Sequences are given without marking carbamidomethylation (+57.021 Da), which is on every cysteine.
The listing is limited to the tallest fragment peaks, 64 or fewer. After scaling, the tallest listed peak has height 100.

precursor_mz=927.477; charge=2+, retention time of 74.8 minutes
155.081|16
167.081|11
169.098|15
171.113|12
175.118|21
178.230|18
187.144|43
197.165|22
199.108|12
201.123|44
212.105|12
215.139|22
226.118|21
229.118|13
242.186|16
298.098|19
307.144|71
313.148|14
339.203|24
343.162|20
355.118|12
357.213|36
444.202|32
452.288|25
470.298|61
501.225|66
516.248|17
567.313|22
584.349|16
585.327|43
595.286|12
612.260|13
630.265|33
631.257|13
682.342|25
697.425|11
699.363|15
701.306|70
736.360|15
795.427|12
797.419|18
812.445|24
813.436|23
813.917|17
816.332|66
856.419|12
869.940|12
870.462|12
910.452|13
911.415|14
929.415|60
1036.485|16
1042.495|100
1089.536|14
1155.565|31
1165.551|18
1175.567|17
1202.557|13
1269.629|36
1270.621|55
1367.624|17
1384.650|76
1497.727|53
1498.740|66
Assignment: DLKLDNILLDAEGHCK - 99%
Matched intensity: 71%; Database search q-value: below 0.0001; Source protein: Protein kinase C epsilon type (Prkce, P16054); Residues: 532-547; Species: Mus musculus; Observed mass: 1852.939 Da; Stretches of unproven order: D1-L2, C15-K16
Fragment assignments: 307.144 y2 +CK; 444.202 y3 +H; 501.225 y4 +G; 630.265 y5 +E; 701.306 y6 +A; 816.332 y7 +D; 929.415 y8 +L; 1042.495 y9 +L; 1155.565 y10 +I; 1269.629 y11 +N; 1384.650 y12 +D; 1497.727 y13 +L; 229.118 b2 +DL; 357.213 b3 +K; 470.298 b4 +L; 585.327 b5 +D; 699.363 b6 +N; 812.445 b7 +I; 612.260 y5-H2O; 911.415 y8-H2O; 1367.624 y12-NH3; 339.203 b3-H2O; 452.288 b4-H2O; 567.313 b5-H2O; 682.342 b6-NH3; 795.427 b7-NH3; 201.123 a2; 242.186 int(LK); 298.098 int(HC); 343.162 int(LDN); 355.118 int(GHC); 1270.621 y11 isotope; 1498.740 y13 isotope

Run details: Organism(s): Mus musculus. Sample details: strain: C57; material: sensorimotor cortex homogenate; treatment: alpha-synuclein preformed fibrils; time: 3 months post-injection; extract: phosphopeptide enrichment (PolyMAC). Digestion protease: trypsin. Instrument used: Orbitrap Fusion Lumos. Fragmentation used: HCD.